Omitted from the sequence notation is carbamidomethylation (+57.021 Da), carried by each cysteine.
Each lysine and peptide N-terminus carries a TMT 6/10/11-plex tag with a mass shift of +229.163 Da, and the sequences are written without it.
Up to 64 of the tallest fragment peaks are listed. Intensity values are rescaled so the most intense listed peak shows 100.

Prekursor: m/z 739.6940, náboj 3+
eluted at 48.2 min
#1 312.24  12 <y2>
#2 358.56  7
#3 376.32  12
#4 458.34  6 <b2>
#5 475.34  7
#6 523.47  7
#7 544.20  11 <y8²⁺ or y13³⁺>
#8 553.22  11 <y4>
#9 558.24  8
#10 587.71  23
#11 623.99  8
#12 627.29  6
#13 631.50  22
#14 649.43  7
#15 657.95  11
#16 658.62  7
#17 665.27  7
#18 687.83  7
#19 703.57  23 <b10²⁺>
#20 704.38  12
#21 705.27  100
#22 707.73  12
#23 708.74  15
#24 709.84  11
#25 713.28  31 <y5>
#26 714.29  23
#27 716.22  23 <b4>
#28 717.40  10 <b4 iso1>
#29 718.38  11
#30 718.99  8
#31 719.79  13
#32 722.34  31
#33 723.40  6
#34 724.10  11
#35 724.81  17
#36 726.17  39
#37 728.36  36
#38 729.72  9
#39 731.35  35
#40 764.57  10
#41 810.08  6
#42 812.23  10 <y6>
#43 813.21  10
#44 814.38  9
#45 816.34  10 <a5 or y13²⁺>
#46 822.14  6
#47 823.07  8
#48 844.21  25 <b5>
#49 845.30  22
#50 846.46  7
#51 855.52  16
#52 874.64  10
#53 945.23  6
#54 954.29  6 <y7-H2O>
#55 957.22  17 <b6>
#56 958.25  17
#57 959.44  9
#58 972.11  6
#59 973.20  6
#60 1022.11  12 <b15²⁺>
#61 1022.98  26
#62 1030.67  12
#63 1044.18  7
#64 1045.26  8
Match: VEEEQLSSNCVCQIHR
Confidence: 99%
Chemical formula: C87[13C]4H150N27[15N]O32S2 | Theoretical neutral mass: 2216.0517 Da | Mass error: +3.8 ppm | Bond coverage: 9 of 15 | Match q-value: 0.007 | Protein: Replication protein A 70 kDa DNA-binding subunit (RPA1, P27694) | Location: 66-81 | Measured neutral mass: 2216.060 Da

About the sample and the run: Sample species: Homo sapiens. Protease for the digest: trypsin. Instrument and fragmentation method: Orbitrap Fusion, CID. Fragments were measured at unit resolution, so match them within 0.5 m/z.